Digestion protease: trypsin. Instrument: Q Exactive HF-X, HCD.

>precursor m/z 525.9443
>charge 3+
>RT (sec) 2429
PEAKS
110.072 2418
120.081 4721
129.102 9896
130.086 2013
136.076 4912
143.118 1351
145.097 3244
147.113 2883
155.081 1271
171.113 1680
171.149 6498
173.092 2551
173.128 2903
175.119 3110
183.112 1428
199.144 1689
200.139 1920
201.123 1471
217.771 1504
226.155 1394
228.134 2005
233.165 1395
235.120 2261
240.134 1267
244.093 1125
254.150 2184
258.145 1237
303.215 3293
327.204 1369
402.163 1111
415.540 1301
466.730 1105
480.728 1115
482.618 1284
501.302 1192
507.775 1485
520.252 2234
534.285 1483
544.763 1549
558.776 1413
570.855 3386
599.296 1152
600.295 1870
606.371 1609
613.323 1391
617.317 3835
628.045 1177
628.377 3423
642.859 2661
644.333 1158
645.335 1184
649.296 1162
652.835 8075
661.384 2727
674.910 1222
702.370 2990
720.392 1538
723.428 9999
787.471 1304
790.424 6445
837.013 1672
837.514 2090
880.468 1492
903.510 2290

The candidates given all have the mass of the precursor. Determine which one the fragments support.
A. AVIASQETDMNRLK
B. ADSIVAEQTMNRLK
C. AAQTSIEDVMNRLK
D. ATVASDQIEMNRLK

D, which is ATVASDQIEMNRLK. The counts of b and y ions that match are 3 for A, 2 for B, 2 for C and 8 for D.

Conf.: confident, 99%
Ions assigned: y_1 (147.11) | y_5 (661.38) | y_6 (790.42) | y_7 (903.51) | y_10++ (617.32) | y_11++ (652.84) | y_12++ (702.37) | b_2 (173.09) | y_1-H2O (129.10) | y_1-NH3 (130.09) | y_3-NH3++ (200.14) | y_8-NH3++ (507.78) | b_2-H2O (155.08) | b_3-H2O (254.15) | a_2 (145.10) | int. VAS-H2O (240.13) | int. VAS (258.15) | int. ASDQ (402.16)